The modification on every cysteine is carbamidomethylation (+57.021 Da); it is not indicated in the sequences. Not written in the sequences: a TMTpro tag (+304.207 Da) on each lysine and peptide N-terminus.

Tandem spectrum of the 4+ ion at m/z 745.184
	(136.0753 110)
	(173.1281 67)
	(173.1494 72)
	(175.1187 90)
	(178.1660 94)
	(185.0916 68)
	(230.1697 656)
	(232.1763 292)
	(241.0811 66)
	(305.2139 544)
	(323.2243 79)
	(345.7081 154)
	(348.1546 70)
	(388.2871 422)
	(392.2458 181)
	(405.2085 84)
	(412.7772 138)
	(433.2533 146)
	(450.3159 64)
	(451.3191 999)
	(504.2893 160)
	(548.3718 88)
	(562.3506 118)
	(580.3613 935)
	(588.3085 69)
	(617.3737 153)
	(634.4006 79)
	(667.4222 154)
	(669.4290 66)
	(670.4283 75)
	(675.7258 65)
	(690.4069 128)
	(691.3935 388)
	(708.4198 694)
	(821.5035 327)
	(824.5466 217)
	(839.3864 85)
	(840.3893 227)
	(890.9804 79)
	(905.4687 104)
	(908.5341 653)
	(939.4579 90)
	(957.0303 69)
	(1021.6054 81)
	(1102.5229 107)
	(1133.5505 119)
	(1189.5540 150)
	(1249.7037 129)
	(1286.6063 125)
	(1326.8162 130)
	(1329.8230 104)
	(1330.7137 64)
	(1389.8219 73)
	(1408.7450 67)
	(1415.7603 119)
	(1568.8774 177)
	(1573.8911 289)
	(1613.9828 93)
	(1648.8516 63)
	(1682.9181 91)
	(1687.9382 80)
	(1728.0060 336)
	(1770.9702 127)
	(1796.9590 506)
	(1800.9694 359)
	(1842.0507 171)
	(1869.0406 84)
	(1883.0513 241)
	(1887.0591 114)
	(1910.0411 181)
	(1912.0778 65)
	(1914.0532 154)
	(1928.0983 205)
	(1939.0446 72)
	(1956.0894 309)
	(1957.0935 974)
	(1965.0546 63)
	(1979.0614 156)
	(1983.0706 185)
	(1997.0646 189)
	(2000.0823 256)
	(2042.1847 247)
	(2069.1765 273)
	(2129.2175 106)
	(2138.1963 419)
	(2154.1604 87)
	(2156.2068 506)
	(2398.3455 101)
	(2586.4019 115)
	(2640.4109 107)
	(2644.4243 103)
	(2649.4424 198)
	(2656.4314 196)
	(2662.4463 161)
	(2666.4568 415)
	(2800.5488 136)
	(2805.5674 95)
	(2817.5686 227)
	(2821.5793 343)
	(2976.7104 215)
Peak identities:
  451.3191 y1 +K
  580.3613 y2 +E
  708.4198 y3 +Q
  821.5035 y4 +L
  908.5341 y5 +S
  1249.7037 y8 +NNL
  2154.1604 y13
  392.2458 b1 +S
  824.5466 b2 +K
  412.7772 b2(2+)
  1613.9828 b6
  1957.0935 b9 +DNN
  2398.3455 b13
  562.3506 y2-H2O
  690.4069 y3-H2O
  691.3935 y3-NH3
  345.7081 y3-H2O(2+)
  905.4687 PMKED internal
  305.2139 tag ion
Best match: SKPMKEDNNLSLQEK (confidence 99%)
Modifications: only the fixed ones; Calculated mass: 2976.7060 Da; Intensity explained: 34%; Cleavages seen: 10 of 14; From protein: Ras GTPase-activating-like protein IQGAP1 (Iqgap1, Q9JKF1); Residues: 1441-1455; Precursor neutral mass: 2976.707 Da

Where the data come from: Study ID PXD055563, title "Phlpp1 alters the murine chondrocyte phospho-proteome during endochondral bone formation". Species: Mus musculus. The proteins had been digested by trypsin. Data acquired on Orbitrap Fusion Lumos.